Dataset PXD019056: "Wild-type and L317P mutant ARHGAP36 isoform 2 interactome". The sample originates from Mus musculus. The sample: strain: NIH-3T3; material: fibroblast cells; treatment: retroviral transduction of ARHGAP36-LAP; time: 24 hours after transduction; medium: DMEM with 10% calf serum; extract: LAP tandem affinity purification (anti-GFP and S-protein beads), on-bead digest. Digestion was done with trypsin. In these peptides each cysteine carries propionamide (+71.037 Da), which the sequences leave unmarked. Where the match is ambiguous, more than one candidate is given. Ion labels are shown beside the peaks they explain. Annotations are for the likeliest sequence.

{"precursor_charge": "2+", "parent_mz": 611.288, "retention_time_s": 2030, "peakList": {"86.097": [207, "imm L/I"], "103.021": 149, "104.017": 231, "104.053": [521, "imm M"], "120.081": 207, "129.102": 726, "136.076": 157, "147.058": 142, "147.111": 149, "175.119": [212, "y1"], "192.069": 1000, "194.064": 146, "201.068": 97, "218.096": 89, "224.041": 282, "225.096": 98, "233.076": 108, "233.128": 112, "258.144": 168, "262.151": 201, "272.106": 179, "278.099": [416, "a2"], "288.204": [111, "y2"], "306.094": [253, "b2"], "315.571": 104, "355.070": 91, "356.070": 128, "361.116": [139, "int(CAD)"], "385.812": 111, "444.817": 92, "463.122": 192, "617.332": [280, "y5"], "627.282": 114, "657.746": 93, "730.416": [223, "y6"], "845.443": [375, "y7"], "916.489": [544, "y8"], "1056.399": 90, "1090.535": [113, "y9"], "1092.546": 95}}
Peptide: MCADLSQNLR
Match confidence: 0.99
Elemental formula: C48H84N16O17S2
Calculated monoisotopic mass: 1220.5642 Da
Cleavages seen: 7 of 9
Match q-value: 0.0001
Protein's organism: Mus musculus
Precursor neutral mass: 1220.561 Da